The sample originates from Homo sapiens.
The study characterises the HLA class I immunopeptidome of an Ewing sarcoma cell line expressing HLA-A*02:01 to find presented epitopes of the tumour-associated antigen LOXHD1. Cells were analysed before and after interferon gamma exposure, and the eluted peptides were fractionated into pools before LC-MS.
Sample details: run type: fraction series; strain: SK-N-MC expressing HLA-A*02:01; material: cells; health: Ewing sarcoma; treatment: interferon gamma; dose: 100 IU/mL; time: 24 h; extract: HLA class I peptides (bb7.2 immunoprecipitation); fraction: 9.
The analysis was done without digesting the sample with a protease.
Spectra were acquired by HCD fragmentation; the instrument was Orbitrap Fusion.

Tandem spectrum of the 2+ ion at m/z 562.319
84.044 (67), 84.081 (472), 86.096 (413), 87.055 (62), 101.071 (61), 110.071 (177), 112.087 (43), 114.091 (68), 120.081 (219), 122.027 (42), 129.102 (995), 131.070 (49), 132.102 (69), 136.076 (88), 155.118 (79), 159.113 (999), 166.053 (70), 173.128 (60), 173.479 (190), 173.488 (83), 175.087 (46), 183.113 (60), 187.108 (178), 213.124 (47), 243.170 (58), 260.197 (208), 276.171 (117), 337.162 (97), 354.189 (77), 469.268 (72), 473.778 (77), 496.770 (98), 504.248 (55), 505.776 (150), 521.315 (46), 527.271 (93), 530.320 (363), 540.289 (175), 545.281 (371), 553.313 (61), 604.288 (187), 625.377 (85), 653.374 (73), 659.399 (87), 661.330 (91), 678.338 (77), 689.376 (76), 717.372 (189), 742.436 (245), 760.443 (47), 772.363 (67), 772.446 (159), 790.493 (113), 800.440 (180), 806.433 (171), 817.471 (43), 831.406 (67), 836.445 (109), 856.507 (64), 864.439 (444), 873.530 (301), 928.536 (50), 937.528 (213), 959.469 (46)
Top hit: SVM[Oxidation]NRIFKL [99%]
Modifications: oxidation on M3; Theoretical neutral mass: 1122.6220 Da; Explained intensity: 55%; Bond coverage: 6 of 8; From protein: GTPase-activating protein and VPS9 domain-containing protein 1 (GAPVD1, Q14C86); Residues: 1320-1328; Protein's organism: Homo sapiens
Assigned peaks:
* 84.08 = K-NH3 immonium
* 86.10 = L/I immonium
* 87.06 = N immonium
* 112.09 = R-NH3 immonium
* 114.09 = y1-H2O
* 120.08 = F immonium
* 132.10 = y1
* 159.11 = a2
* 187.11 = b2
* 243.17 = y2-NH3
* 260.20 = y2
* 469.27 = y7^2
* 496.77 = b8^2
* 530.32 = p-CH4SO^2
* 540.29 = b5-CH4SO
* 553.31 = p-H2O^2
* 604.29 = b5
* 653.37 = b6-CH4SO
* 689.38 = a6
* 717.37 = b6
* 790.49 = y6
* 800.44 = b7-CH4SO
* 836.45 = a7
* 864.44 = b7
* 873.53 = y7-CH4SO
* 928.54 = b8-CH4SO
* 937.53 = y7